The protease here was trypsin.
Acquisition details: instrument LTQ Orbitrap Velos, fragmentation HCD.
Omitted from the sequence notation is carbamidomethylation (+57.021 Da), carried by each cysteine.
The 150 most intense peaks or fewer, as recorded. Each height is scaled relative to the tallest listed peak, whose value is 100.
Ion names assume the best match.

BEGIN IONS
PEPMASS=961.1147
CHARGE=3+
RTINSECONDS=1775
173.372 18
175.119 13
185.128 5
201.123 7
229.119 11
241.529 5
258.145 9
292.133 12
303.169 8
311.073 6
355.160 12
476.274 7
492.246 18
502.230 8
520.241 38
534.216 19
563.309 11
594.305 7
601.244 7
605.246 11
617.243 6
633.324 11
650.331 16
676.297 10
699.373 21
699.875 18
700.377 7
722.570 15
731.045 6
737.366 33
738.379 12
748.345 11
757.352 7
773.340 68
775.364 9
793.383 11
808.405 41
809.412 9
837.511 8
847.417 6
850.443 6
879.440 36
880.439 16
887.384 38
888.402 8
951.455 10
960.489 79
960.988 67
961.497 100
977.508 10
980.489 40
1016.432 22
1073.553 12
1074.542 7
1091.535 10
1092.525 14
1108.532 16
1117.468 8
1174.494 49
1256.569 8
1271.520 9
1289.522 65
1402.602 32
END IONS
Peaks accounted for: 476.274: y4, 563.309: y5 +S, 650.331: y6 +S, 737.366: y7 +S, 808.405: y8 +A, 1256.569: y12, 757.352: y14(2+) +QE, 258.145: b2 +EK, 793.383: b6, 977.508: b8 +AL, 1092.525: b9 +D, 1108.532: y11-NH3, 748.345: y14-H2O(2+), 775.364: b6-H2O, 847.417: b7-NH3, 1074.542: b9-H2O, 534.216: FEQE internal, 809.412: y8 13C
Assignment: EKLCYVALDFEQEMAM[+15.9949]VASSSSLEK, possible / EKLCYVALDFEQEM[+15.9949]AMVASSSSLEK, unlikely
The doubt is over which residue is modified.
Observed mass: 2880.322 Da